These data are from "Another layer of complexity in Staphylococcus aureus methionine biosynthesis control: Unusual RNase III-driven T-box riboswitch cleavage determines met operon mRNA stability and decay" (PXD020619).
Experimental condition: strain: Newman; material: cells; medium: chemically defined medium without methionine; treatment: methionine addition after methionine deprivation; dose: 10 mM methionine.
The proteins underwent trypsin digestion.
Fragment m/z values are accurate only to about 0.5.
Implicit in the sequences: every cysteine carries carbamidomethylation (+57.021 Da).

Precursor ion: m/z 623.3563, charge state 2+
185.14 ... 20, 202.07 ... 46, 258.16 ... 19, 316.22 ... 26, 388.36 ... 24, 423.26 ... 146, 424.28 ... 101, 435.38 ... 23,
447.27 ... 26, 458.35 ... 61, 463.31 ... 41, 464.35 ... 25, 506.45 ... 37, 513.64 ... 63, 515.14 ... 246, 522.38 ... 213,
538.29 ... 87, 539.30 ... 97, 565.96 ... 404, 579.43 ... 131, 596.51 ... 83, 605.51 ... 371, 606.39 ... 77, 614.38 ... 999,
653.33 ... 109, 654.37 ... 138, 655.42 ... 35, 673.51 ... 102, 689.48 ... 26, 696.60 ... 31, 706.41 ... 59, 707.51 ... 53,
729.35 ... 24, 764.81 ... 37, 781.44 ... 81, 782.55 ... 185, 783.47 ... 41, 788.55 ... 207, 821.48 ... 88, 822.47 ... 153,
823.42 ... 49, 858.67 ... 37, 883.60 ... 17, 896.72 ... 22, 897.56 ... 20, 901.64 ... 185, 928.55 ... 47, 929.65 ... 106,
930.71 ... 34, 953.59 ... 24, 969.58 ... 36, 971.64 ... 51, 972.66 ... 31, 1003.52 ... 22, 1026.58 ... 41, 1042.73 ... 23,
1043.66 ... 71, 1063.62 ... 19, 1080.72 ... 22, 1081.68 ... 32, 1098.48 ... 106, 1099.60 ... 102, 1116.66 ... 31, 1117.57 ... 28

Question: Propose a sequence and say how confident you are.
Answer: DTKIDGVEIKK
Assignment confidence: near certain, 99%

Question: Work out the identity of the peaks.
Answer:
| m/z | ion |
|---|---|
| 388.36 | y3 |
| 673.51 | y6 |
| 788.55 | y7 |
| 901.64 | y8 |
| 565.96 | y10++ |
| 458.35 | b4 |
| 729.35 | b7 |
| 858.67 | b8 |
| 971.64 | b9 |
| 258.16 | y2-NH3 |
| 883.60 | y8-H2O |
| 953.59 | b9-H2O |
| 1081.68 | b10-H2O |
| 614.38 | p-H2O++ |
| 972.66 | b9 iso1 |

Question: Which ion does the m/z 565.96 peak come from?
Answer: The ion at m/z 565.96 is y10++, corresponding to the last 10 residues (TKIDGVEIKK), charge 2+.